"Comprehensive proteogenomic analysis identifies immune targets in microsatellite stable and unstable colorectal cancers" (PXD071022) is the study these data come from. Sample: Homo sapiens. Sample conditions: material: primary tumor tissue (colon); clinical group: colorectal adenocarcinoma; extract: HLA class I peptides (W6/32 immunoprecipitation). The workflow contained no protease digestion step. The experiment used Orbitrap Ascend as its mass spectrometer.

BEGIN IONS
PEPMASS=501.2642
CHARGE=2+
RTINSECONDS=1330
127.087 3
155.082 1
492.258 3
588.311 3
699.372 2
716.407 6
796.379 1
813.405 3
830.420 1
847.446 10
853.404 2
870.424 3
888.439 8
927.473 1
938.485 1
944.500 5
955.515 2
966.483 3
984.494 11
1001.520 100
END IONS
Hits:
1) GPMKRENGL - high, 99%
PTMs: none
Molecular formula: C41H72N14O13S
Calculated mass: 1000.5124 Da
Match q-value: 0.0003
Protein: Histidine decarboxylase (HDC, P19113)
Residues: 532-540
Measured neutral mass: 1000.514 Da
Order not shown by the fragments: R5-N7
Explained peaks: 127.087 is a2 | 155.082 is b2 | 492.258 is precursor-H2O++ | 588.311 is y5 | 716.407 is y6 | 796.379 is b7-NH3 | 813.405 is b7 | 830.420 is y7-NH3 | 847.446 is y7 | 853.404 is b8-NH3 | 870.424 is b8 | 927.473 is y8-NH3 | 944.500 is y8 | 1001.520 is precursor